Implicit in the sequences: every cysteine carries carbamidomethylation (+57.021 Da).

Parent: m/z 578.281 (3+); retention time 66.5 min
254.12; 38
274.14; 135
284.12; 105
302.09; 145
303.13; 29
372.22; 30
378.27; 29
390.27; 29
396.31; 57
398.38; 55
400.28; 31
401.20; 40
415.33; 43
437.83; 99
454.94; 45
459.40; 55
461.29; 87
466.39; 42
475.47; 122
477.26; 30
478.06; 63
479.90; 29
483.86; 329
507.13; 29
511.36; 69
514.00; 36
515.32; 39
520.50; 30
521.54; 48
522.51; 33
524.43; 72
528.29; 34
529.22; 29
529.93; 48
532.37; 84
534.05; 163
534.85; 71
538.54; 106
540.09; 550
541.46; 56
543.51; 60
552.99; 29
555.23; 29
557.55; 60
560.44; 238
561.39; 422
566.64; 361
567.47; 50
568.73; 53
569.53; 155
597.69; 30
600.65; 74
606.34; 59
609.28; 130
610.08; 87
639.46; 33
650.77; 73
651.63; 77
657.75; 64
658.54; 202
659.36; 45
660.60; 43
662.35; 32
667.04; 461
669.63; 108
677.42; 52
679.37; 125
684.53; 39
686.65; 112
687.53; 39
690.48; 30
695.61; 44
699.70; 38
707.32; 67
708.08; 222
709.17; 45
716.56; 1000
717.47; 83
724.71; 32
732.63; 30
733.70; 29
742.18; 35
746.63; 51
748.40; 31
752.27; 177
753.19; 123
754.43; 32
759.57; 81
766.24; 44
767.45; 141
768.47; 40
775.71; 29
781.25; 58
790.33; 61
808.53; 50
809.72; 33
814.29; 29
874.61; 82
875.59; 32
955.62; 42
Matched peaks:
396.31  y3 +QLK(+8.01)
511.36  y4 +D
658.54  y5 +F
483.86  y8++ +GNH
609.28  y10++ +K(+8.01)D
667.04  y11++ +D
716.56  y12++ +V
540.09  y13+++ +W
302.09  b2 +DW
401.20  b3 +V
767.45  b6 +DK(+8.01)D
538.54  b9++ +GNH
669.63  b11++ +FD
532.37  y9-H2O++
284.12  b2-H2O
274.14  a2
659.36  y5 iso1
768.47  b6 iso1
Ranking:
* DWVDK(+8.01)DGNHFDQLK(+8.01): very high, 99%
Theoretical neutral mass: 1731.8187 Da | Intensity explained: 40% | Cleavages seen: 8 of 13 | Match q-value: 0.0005 | Source protein: Thymidylate synthase (thyA, A6QGX8) | Protein's organism: Staphylococcus aureus | Measured neutral mass: 1731.821 Da | Residues the ladder does not order: K5-D6, G7-H9, Q12-K14

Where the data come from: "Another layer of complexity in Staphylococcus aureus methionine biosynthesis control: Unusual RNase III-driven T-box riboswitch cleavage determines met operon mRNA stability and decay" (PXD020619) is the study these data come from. organism=Staphylococcus aureus subsp. aureus str. Newman. Protein digestion was performed with trypsin. Fragmented using CID. Fragment masses are of low resolution, good to about 0.5 m/z.